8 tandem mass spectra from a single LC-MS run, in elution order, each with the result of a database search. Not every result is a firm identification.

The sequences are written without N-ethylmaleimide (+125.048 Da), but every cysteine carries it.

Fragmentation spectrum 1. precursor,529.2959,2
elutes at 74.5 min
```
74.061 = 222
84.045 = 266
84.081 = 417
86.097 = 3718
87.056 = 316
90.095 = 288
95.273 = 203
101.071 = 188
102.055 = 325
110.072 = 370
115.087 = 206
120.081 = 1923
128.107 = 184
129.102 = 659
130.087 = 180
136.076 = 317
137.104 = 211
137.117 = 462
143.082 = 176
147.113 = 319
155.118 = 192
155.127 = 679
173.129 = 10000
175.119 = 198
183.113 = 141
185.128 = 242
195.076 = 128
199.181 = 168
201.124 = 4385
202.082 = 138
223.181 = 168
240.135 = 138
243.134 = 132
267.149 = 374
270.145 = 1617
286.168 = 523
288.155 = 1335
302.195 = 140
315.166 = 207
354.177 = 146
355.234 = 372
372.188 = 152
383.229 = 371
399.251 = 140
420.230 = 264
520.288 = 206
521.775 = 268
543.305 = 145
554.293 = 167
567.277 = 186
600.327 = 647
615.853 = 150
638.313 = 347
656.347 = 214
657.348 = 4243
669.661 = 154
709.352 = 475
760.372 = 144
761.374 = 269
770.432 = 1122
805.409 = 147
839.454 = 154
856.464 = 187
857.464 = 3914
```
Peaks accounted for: 86.097 = L/I immonium; 137.117 = y(1)-H2O; 155.127 = y(1); 173.129 = a(2); 183.113 = b(2)-H2O; 201.124 = b(2); 202.082 = int. GGS; 270.145 = b(3)-H2O; 286.168 = y(2); 288.155 = b(3); 315.166 = int. SLGG; 383.229 = b(4)-H2O; 399.251 = y(3); 420.230 = y(9)-H2O++; 520.288 = precursor-H2O++; 543.305 = y(5); 554.293 = b(7)-H2O; 600.327 = y(6); 657.348 = y(7); 770.432 = y(8); 839.454 = y(9)-H2O; 857.464 = y(9)
Peptide call: SLSLGGGSIMK(+8.01) - secure, 99%
Error: +4.1 ppm
Cleavages seen: 8 of 10
From protein: Replication protein A 70 kDa DNA-binding subunit (RPA1, Q24492)
Species: Drosophila melanogaster

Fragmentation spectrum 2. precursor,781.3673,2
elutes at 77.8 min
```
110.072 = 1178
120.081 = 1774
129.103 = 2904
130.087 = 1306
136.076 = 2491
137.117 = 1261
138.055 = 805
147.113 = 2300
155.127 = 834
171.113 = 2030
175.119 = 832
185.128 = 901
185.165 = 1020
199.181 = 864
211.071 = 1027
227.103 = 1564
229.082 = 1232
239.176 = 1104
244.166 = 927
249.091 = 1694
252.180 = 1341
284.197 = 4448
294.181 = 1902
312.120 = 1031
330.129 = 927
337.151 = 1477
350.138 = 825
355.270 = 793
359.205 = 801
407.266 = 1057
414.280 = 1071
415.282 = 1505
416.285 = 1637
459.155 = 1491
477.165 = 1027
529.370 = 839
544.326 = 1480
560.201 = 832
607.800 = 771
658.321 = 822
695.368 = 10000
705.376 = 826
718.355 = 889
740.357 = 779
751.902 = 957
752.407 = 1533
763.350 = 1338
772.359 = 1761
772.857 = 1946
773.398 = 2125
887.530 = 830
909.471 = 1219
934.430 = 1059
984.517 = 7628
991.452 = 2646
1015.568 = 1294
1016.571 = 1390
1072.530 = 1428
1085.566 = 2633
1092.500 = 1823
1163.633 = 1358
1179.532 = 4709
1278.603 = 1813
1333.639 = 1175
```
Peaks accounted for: 110.072 = H immonium; 120.081 = F immonium; 129.103 = y(1)-H2O; 130.087 = y(1)-NH3; 147.113 = y(1); 211.071 = b(2)-H2O; 229.082 = b(2); 294.181 = y(2); 312.120 = b(3)-H2O; 330.129 = b(3); 350.138 = int. TM(+15.99)T; 407.266 = y(3); 459.155 = b(4)-H2O; 477.165 = b(4); 544.326 = y(4); 560.201 = b(5)-H2O; 607.800 = y(10)-H2O++; 658.321 = y(11)-H2O++; 772.359 = precursor-H2O++; 772.857 = precursor-NH3++; 984.517 = y(8); 1085.566 = y(9); 1333.639 = y(11)
Peptide call: (+42.01)-ADTM(+15.99)TPDEVHLFK - probable, 85%
Error: +4.5 ppm
Cleavages seen: 8 of 12
From protein: Protein peanut (pnut, P40797)
Species: Drosophila melanogaster

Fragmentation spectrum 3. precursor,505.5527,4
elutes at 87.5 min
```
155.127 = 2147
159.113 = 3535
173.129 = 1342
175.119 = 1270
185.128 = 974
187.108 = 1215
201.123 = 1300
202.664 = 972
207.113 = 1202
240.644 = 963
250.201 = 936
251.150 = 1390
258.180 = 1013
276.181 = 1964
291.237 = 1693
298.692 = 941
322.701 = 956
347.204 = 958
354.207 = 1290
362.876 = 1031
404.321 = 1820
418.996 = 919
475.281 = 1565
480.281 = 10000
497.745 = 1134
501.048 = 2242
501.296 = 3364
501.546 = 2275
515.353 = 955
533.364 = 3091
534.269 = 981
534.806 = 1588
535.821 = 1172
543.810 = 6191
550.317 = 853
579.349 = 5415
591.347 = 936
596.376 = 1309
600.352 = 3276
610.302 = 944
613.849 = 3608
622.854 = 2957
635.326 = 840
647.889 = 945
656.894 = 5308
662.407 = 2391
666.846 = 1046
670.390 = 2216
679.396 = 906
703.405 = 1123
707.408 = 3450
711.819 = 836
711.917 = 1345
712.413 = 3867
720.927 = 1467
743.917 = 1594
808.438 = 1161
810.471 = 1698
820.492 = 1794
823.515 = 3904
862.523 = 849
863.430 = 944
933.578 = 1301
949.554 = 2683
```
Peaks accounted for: 155.127 = y(1); 173.129 = int. SL-CO; 201.123 = int. SL; 202.664 = y(3)++; 240.644 = b(4)++; 250.201 = int. LK(+8.01); 251.150 = int. LH; 258.180 = y(4)-H2O++; 291.237 = y(2); 322.701 = y(5)-H2O++; 354.207 = b(6)++; 362.876 = y(9)+++; 404.321 = y(3); 475.281 = y(8)++; 480.281 = b(4); 501.048 = precursor-H2O++++; 501.296 = precursor-NH3++++; 501.546 = precursor-NH3++++ M+1; 515.353 = y(4)-H2O; 533.364 = y(4); 534.806 = y(9)-H2O++; 535.821 = b(9)++; 543.810 = y(9)++; 579.349 = b(5); 591.347 = y(10)-H2O++; 600.352 = y(10)++; 613.849 = b(11)-H2O++; 622.854 = b(11)++; 647.889 = y(11)-H2O++; 656.894 = y(11)++; 662.407 = y(5); 670.390 = b(12)-H2O++; 679.396 = b(12)++; 707.408 = b(6); 711.917 = y(12)-H2O++; 712.413 = y(12)-NH3++; 720.927 = y(12)++; 743.917 = b(13)++; 808.438 = b(14)++; 820.492 = b(7); 862.523 = y(7); 933.578 = b(8); 949.554 = y(8)
Peptide call: LR(+10.01)AEVQLLHSSLEELK(+8.01)K(+8.01) - secure, 99%
Error: +4.1 ppm
Cleavages seen: 13 of 16
From protein: Autophagy-related 16, isoform F (Atg16, B7Z0R7)
Species: Drosophila melanogaster

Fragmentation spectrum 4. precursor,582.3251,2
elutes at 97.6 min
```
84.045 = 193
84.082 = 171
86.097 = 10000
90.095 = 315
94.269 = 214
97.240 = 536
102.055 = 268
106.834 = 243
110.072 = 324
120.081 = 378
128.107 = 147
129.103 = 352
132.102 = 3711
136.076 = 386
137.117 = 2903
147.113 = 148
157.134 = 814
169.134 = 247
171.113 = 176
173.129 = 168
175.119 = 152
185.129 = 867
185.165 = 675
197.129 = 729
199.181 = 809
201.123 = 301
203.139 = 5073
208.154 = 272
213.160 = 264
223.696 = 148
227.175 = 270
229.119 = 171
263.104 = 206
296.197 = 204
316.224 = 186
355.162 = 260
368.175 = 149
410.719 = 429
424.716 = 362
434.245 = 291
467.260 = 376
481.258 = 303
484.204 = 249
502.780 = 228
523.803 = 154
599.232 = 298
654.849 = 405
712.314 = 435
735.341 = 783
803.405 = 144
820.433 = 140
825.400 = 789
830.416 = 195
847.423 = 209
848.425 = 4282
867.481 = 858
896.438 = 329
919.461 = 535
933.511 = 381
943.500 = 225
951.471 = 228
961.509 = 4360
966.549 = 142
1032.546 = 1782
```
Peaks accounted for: 84.045 = E-H2O immonium; 86.097 = L/I immonium; 102.055 = E immonium; 132.102 = y(1); 185.129 = y(2)-H2O; 199.181 = int. LL-CO; 201.123 = int. DL-CO; 203.139 = y(2); 227.175 = int. LL; 229.119 = int. DL; 316.224 = y(3); 355.162 = int. PGAE; 368.175 = b(7)++; 424.716 = b(8)++; 481.258 = b(9)++; 484.204 = int. PGAEE; 599.232 = int. PGAEED; 735.341 = b(7); 820.433 = a(8); 830.416 = b(8)-H2O; 848.425 = b(8); 933.511 = a(9); 943.500 = b(9)-H2O; 961.509 = b(9); 1032.546 = b(10)
Peptide call: K(+8.01)PGAEEDLLAL - favoured, 65%

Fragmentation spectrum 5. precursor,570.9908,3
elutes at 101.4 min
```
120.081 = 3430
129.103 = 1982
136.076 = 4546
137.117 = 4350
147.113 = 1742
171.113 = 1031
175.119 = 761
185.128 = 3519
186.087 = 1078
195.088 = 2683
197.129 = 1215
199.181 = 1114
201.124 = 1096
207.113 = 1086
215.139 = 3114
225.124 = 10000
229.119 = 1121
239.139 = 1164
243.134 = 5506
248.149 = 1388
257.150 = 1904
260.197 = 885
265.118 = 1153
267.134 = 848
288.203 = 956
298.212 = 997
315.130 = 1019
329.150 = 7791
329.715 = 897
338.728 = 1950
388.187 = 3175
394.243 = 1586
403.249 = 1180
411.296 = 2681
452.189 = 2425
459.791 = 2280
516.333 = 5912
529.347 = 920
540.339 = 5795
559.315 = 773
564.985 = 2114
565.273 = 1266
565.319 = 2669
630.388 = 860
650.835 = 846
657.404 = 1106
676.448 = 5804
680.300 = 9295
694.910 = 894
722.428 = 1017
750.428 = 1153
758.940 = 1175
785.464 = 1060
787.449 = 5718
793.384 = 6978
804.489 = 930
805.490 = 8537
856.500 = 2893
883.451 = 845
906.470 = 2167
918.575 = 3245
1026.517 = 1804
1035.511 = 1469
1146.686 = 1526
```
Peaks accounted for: 185.128 = y(1); 186.087 = int. GQ; 195.088 = b(2); 201.124 = int. ID-CO; 215.139 = int. EI-CO; 225.124 = int. EI-H2O; 229.119 = int. ID; 243.134 = int. EI; 298.212 = y(2); 315.130 = int. GQE; 338.728 = y(5)++; 388.187 = b(7)-H2O++; 394.243 = y(6)-H2O++; 403.249 = y(6)++; 411.296 = y(3); 452.189 = b(4); 459.791 = y(7)++; 516.333 = y(8)++; 540.339 = y(4); 564.985 = precursor-H2O+++; 565.273 = b(5); 565.319 = precursor-NH3+++; 630.388 = y(10)++; 650.835 = b(11)++; 676.448 = y(5); 680.300 = b(6); 694.910 = y(11)++; 750.428 = y(12)-NH3++; 758.940 = y(12)++; 787.449 = y(13)++; 793.384 = b(7); 805.490 = y(6); 906.470 = b(8); 918.575 = y(7); 1035.511 = b(9); 1146.686 = y(9)
Peptide call: HGQEIDLLEK(+8.01)ELIR(+10.01) - secure, 99%
Error: +4.4 ppm
Cleavages seen: 13 of 13
From protein: Lamin Dm0 (Lam, P08928)
Species: Drosophila melanogaster

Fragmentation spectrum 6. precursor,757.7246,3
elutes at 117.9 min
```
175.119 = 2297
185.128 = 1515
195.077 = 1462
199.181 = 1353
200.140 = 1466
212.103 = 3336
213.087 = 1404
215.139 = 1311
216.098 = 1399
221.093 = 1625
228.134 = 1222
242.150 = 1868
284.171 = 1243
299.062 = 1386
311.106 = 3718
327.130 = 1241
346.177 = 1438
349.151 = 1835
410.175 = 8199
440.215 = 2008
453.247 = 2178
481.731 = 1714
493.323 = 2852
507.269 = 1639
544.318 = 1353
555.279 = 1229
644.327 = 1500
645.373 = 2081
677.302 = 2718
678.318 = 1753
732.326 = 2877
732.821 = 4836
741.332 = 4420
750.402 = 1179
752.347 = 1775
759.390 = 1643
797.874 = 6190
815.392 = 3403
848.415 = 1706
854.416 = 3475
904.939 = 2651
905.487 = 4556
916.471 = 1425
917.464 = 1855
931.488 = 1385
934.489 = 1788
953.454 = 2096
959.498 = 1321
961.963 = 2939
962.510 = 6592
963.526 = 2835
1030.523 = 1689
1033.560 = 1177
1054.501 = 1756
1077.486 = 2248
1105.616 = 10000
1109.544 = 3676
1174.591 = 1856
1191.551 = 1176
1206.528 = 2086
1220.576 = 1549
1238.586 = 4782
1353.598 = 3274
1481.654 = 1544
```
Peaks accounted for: 195.077 = b(2)-NH3; 212.103 = b(2); 284.171 = y(2); 327.130 = b(3); 440.215 = b(4); 453.247 = y(7)++; 544.318 = y(4); 555.279 = y(9)++; 645.373 = y(5); 848.415 = y(14)++; 905.487 = y(7); 916.471 = y(15)++; 917.464 = b(8)-NH3; 934.489 = b(8); 962.510 = y(8); 1030.523 = y(17)++; 1033.560 = b(9); 1109.544 = y(9); 1174.591 = y(10)-CH4SO; 1220.576 = y(10)-H2O; 1238.586 = y(10)
Peptide call: NPDIK(+8.01)PNFVEM(+15.99)GPYTFLEK(+8.01) - probable, 90%
Error: +11.2 ppm
Cleavages seen: 12 of 18
From protein: Protein croquemort (crq, Q27367)
Species: Drosophila melanogaster

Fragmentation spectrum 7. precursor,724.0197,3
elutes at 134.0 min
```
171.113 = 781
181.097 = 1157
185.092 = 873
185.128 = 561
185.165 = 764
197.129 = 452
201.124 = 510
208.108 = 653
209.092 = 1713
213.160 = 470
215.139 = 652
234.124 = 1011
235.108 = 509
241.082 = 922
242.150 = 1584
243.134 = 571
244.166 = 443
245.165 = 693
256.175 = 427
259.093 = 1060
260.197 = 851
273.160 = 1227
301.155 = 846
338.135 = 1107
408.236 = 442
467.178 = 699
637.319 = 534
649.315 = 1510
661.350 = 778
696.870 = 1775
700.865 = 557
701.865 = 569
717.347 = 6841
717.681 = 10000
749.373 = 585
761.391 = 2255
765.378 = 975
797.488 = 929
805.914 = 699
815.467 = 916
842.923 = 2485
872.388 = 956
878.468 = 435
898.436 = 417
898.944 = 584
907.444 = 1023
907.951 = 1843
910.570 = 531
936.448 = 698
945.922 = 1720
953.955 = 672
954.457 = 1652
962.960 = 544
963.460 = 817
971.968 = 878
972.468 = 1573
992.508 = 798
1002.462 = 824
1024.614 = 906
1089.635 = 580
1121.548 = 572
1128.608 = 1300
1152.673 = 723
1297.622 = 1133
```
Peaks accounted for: 171.113 = int. GL; 208.108 = b(2)-H2O; 209.092 = b(2)-NH3; 241.082 = int. EE-H2O; 259.093 = int. EE; 260.197 = y(2); 338.135 = b(3)-NH3; 467.178 = b(4)-NH3; 661.350 = y(10)++; 696.870 = y(11)++; 717.347 = precursor-H2O+++; 717.681 = precursor-NH3+++; 761.391 = y(12)++; 842.923 = y(13)++; 872.388 = b(14)-H2O++; 898.436 = y(14)-H2O++; 898.944 = y(14)-H2O++ M+1; 907.444 = y(14)++; 907.951 = y(14)++ M+1; 945.922 = b(15)-H2O++; 962.960 = y(15)-H2O++; 963.460 = y(15)-NH3++; 971.968 = y(15)++; 972.468 = y(15)++ M+1; 1002.462 = b(16)-H2O++
Peptide call: QPEEYEAFYRDYGLFLK selected as M+2 - probable, 90%
Cleavages seen: 7 of 16
From protein: Heat shock protein 75 kDa, mitochondrial (Trap1, A1Z6L9)
Species: Drosophila melanogaster

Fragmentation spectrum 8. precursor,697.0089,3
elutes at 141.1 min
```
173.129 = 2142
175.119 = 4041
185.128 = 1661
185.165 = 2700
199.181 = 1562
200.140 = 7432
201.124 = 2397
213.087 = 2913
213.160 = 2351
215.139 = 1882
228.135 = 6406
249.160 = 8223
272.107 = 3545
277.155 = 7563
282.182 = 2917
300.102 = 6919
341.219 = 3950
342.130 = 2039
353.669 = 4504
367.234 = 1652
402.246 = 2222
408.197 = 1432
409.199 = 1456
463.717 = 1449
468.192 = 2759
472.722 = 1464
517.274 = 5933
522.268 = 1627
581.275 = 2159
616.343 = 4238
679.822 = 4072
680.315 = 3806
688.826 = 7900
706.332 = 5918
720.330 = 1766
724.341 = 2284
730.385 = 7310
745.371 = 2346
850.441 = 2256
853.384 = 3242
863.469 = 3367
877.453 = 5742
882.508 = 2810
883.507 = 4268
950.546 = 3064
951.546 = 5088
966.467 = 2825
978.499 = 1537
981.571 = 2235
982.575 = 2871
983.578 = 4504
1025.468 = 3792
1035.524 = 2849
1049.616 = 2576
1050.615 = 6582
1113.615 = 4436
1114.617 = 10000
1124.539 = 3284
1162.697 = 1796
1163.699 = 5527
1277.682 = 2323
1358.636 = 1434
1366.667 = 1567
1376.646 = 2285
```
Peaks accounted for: 175.119 = y(1); 272.107 = a(2); 300.102 = b(2); 342.130 = int. PDE; 402.246 = y(3); 468.192 = b(4)-H2O; 517.274 = y(4); 581.275 = b(5)-H2O; 616.343 = y(5); 679.822 = y(12)-H2O++; 680.315 = y(12)-NH3++; 688.826 = y(12)++; 730.385 = y(6); 745.371 = y(13)++; 877.453 = y(7); 978.499 = y(8); 1035.524 = y(9); 1358.636 = b(12); 1376.646 = y(12)
Peptide call: ACVSILPDEGTFNVDNIR selected as M+1 - secure, 99%
Cleavages seen: 11 of 17
From protein: T-complex protein 1 subunit theta (CCT8, Q7K3J0)
Species: Drosophila melanogaster

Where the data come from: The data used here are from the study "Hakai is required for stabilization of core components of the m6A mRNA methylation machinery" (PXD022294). Sample source (organism): Drosophila melanogaster. Conditions of this sample: strain: S2R+; material: cells; silac mix: Hakai knockdown (heavy) vs lacZ control knockdown (light), forward. Digestion was done with trypsin. Fragment spectra were generated by HCD and measured on Q Exactive Plus.